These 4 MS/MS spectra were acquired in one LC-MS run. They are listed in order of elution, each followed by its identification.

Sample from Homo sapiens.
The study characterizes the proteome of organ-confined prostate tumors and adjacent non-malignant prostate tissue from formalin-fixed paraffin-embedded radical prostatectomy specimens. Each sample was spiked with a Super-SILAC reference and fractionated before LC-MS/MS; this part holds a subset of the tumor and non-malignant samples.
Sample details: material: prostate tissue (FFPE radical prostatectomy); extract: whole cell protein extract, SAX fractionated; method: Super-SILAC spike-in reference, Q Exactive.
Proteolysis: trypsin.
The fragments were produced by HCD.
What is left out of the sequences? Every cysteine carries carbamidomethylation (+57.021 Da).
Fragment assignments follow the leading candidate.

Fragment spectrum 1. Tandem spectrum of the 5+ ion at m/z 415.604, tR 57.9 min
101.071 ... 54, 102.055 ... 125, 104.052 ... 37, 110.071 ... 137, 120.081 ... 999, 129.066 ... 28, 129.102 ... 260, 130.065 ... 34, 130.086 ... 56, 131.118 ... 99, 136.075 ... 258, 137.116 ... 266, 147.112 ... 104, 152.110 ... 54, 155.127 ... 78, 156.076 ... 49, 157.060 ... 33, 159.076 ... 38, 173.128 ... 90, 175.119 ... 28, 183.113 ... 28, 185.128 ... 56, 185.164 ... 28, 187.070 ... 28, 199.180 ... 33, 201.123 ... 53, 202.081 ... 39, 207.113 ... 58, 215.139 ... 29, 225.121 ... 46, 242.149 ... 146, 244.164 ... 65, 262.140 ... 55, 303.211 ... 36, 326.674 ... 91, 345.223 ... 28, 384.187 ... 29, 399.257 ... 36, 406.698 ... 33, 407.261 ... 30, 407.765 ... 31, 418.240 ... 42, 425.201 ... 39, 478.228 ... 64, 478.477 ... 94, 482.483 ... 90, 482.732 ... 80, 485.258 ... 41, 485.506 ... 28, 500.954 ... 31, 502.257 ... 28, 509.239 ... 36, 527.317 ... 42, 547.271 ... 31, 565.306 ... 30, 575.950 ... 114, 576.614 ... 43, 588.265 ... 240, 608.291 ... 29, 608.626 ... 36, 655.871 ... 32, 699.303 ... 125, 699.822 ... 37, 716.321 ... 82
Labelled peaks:
m/z 147.112: y1 +K
m/z 303.211: y2 +R
m/z 152.110: y2^2
m/z 418.240: y3 +D
m/z 565.306: y4 +F
m/z 326.674: y5^2 +S
m/z 384.187: y6^2 +D
m/z 509.239: y13^3
m/z 575.950: y15^3 +SL
m/z 129.102: y1-18
m/z 130.086: y1-17
m/z 207.113: a2
m/z 101.071: immonium Q
m/z 120.081: immonium F
Rank 1: FSNSLKSQGKDDDSFDRK
Chance of being right: 90%
PTMs: none; From protein: Melanophilin (MLPH, Q9BV36); Protein positions: 551-568; Residues the ladder does not order: F1-N3, S4-L5, K6-D12

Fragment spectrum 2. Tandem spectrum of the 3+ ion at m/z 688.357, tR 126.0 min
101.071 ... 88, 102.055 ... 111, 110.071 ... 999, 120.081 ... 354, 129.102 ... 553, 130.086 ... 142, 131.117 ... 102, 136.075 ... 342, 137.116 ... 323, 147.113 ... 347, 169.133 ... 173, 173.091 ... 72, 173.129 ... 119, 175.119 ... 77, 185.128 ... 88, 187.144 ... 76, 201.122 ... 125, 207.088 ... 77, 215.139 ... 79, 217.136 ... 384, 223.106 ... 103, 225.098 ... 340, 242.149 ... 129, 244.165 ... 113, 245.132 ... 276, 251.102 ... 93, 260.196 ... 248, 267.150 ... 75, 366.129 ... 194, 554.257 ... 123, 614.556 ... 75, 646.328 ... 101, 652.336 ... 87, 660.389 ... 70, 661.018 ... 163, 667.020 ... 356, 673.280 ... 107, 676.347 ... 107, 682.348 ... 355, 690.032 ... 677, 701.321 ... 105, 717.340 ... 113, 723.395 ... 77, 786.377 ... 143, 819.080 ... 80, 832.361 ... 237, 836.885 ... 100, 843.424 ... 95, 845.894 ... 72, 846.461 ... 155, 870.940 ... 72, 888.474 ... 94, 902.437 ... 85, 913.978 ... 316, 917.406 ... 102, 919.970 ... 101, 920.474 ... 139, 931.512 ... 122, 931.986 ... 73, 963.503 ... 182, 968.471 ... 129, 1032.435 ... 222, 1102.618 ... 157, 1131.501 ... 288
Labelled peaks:
m/z 147.113: y1 +K
m/z 260.196: y2 +L
m/z 187.144: y3^2 +I
m/z 660.389: y6 +GET
m/z 846.461: y8 +AD
m/z 1102.618: y11 +GAK
m/z 919.970: y17^2
m/z 963.503: y18^2 +S
m/z 225.098: b2 +HS
m/z 554.257: b5 +TLD
m/z 701.321: b6 +F
m/z 845.894: b16^2
m/z 902.437: b17^2 +I
m/z 129.102: y1-18
m/z 130.086: y1-17
m/z 207.088: b2-18
m/z 786.377: b15-18^2
m/z 836.885: b16-18^2
m/z 667.020: prec-64^3
m/z 682.348: prec-18^3
m/z 242.149: internal LGA
m/z 102.055: immonium E
m/z 110.071: immonium H
m/z 120.081: immonium F
m/z 920.474: y17^2 M+1
Rank 1: HSTLDFM[Oxidation]LGAKADGETILK
Chance of being right: 99%
PTMs: oxidation on M7; From protein: Spermine synthase (SMS, P52788); Protein positions: 6-24; Residues the ladder does not order: T3-D5, M7-L8, G9-K11, A12-D13, G14-T16

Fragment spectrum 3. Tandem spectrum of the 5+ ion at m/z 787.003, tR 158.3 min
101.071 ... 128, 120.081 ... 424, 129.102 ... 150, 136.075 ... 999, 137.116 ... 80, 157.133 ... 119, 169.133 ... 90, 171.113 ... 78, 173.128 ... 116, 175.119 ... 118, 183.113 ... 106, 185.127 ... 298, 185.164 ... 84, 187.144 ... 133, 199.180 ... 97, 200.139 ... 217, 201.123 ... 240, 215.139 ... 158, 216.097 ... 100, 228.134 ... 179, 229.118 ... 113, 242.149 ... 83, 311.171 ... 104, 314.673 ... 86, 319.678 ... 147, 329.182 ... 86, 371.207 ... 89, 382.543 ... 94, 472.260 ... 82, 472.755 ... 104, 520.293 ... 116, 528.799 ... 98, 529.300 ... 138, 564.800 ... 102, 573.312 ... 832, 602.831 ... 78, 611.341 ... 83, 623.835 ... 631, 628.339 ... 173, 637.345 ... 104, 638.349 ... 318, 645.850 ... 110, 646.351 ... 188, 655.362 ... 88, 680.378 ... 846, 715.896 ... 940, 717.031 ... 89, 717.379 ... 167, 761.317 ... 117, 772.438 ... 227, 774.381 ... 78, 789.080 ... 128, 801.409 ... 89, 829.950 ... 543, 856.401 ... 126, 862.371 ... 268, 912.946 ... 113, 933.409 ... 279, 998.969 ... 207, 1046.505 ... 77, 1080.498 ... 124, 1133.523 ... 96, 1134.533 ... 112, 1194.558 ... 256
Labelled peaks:
m/z 175.119: y1 +R
m/z 573.312: y11^2
m/z 382.543: y11^3
m/z 623.835: y12^2 +T
m/z 680.378: y13^2 +I
m/z 715.896: y14^2 +A
m/z 772.438: y15^2 +I
m/z 829.950: y16^2 +D
m/z 856.401: b15^2
m/z 912.946: b16^2 +I
m/z 998.969: b18^2 +GD
m/z 1080.498: b19^2 +Y
m/z 1194.558: b21^2 +LD
m/z 564.800: y11-17^2
m/z 157.133: internal IA-28
m/z 171.113: internal IG
m/z 185.127: internal IA
m/z 187.144: internal TL-28
m/z 201.123: internal LD-28
m/z 215.139: internal TL
m/z 216.097: internal QS
m/z 229.118: internal LD
m/z 242.149: internal LQ
m/z 311.171: internal LQS-18
m/z 329.182: internal LQS
m/z 101.071: immonium Q
m/z 120.081: immonium F
m/z 136.075: immonium Y
Rank 1: KGTDDSM[Oxidation]TLQSQKFQIGDYLDIAITPPNRAPPPSGR
Chance of being right: 90%
PTMs: oxidation on M7; From protein: Histone deacetylase complex subunit SAP18 (SAP18, O00422); Protein positions: 114-149; Residues the ladder does not order: K1-Q15, G17-D18, P26-G35

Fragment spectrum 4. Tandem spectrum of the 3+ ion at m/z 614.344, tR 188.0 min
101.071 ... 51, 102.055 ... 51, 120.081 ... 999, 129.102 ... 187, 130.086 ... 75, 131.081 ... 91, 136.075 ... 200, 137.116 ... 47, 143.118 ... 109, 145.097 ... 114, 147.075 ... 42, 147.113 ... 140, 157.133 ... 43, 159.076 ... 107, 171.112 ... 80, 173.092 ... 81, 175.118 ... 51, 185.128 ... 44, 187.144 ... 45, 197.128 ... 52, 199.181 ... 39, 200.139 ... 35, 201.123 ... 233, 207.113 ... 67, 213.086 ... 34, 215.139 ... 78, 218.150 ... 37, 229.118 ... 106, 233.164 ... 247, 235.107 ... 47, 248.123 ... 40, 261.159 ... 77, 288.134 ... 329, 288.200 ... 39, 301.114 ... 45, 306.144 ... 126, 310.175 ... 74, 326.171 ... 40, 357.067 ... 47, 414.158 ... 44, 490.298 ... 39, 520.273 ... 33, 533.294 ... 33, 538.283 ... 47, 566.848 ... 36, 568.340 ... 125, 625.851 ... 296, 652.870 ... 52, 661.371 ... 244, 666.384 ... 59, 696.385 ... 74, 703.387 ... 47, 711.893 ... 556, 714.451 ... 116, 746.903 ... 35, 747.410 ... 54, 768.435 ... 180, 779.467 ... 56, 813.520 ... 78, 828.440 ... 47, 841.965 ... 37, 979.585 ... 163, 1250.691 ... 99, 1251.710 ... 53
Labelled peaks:
m/z 147.113: y1 +K
m/z 310.175: y2 +Y
m/z 538.283: y4 +DL
m/z 666.384: y5 +K
m/z 779.467: y6 +L
m/z 979.585: y8 +SL
m/z 490.298: y8^2
m/z 568.340: y10^2 +GV
m/z 1250.691: y11 +N[Deamidated]
m/z 625.851: y11^2
m/z 661.371: y12^2 +A
m/z 711.893: y13^2 +T
m/z 768.435: y14^2 +I
m/z 841.965: y15^2 +F
m/z 159.076: b2 +AS
m/z 306.144: b3 +F
m/z 520.273: b5 +IT
m/z 129.102: y1-18
m/z 130.086: y1-17
m/z 652.870: y12-17^2
m/z 703.387: y13-17^2
m/z 288.134: b3-18
m/z 131.081: a2
m/z 145.097: internal TA-28
m/z 173.092: internal TA
m/z 187.144: internal IT-28
m/z 197.128: internal IT-18
m/z 201.123: internal SL
m/z 207.113: internal SF-28
m/z 215.139: internal IT
m/z 229.118: internal DL
m/z 233.164: internal FI-28
m/z 235.107: internal SF
m/z 261.159: internal FI
m/z 120.081: immonium F
m/z 136.075: immonium Y
Rank 1: ASFITAN[Deamidated]GVSLLKDLYK
Chance of being right: 99%
PTMs: deamidation on N7; From protein: Protein unc-45 homolog A (UNC45A, Q9H3U1); Protein positions: 471-487; Residues the ladder does not order: A1-S2, G8-V9, S10-L11, D14-L15